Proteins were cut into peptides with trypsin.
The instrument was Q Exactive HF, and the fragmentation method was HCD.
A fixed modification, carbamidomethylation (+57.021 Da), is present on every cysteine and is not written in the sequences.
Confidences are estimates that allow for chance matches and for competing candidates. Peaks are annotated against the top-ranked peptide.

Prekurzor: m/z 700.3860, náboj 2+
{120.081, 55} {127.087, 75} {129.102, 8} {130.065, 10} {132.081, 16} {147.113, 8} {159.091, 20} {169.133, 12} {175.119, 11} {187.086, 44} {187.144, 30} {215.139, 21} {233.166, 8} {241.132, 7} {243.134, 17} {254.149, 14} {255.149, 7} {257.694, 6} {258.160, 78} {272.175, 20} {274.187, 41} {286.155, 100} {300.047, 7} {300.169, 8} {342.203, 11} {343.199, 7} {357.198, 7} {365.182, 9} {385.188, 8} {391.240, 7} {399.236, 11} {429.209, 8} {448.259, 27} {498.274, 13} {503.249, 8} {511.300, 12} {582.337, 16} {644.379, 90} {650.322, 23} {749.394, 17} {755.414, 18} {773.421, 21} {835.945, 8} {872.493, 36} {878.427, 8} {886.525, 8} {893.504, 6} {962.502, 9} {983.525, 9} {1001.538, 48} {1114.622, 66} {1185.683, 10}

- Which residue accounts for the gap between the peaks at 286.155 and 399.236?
  Measured gap 113.081 versus residue mass 113.084: a match to leucine or isoleucine (L/I).

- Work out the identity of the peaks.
  y1 (147.11) | y3 (391.24) | y4 (448.26) | y6 (644.38) | y7 (773.42) | y8 (872.49) | y9 (1001.54) | y10 (1114.62) | b2 (286.16) | b3 (399.24) | y1-H2O (129.10) | y7-H2O (755.41) | y9-H2O (983.53) | a2 (258.16) | LE-CO internal (215.14) | LE internal (243.13) | PVG internal (254.15) | WL-CO internal (272.18) | WL internal (300.17) | LEV internal (342.20) | PVGM internal (385.19) | PVGML internal (498.27) | W immonium (159.09)

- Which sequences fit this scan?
  VWLEVEPVGMLK
Conf.: 0.99

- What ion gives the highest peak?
  m/z 286.155 is due to b2, that is, the first 2 residues (VW), charge 1+.

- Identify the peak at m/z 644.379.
  For m/z 644.379, the assignment is y6: the last 6 residues (PVGMLK), charge 1+.

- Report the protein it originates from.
  Cell surface glycoprotein MUC18 (MCAM, P43121), residues 252 to 263.